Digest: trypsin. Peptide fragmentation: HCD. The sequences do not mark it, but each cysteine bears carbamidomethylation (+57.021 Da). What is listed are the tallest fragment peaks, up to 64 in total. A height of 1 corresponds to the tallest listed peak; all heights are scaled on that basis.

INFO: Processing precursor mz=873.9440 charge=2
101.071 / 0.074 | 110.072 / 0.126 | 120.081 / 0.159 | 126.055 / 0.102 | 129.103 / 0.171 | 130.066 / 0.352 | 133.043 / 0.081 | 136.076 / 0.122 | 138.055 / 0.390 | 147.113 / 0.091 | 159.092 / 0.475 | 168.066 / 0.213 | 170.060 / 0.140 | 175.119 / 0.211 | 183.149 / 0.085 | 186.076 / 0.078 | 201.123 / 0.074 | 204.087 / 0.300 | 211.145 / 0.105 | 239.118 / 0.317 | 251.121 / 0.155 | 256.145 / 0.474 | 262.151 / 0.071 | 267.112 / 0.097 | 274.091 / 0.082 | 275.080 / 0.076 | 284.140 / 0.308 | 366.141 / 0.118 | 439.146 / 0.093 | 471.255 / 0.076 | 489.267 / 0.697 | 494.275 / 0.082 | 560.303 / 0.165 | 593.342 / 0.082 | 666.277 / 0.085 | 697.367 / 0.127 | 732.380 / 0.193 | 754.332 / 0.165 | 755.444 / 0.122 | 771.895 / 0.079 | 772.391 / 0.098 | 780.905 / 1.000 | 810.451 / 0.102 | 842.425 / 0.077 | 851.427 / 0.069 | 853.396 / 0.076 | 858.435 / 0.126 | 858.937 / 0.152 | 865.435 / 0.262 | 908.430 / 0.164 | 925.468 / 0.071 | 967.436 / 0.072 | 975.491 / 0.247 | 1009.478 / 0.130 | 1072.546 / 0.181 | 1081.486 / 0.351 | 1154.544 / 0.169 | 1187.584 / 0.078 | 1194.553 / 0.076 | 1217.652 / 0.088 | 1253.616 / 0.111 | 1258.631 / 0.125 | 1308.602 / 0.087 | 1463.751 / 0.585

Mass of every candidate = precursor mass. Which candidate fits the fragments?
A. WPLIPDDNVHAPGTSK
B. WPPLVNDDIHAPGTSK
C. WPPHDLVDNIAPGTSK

Answer: B
Count of matched b and y ions: 10 for A, 16 for B and 9 for C.

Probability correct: 99%
Labelled peaks: 780.905 is y15++, 489.267 is y5, 1463.751 is y14, 159.092 is imm. W, 256.145 is a2, 284.140 is b2, 865.435 is parent-NH3++, 732.380 is y14++, 129.103 is y1-H2O, 1154.544 is y11, 560.303 is y6, 697.367 is y7, 110.072 is imm. H, 1258.631 is b11, 1253.616 is y12, 211.145 is int(PL), 810.451 is y8, 772.391 is y15-NH3++, 147.113 is y1, 183.149 is int(PL-CO), 593.342 is b5, 494.275 is b4, 771.895 is y15-H2O++, 1187.584 is b10, 471.255 is y5-H2O, 925.468 is y9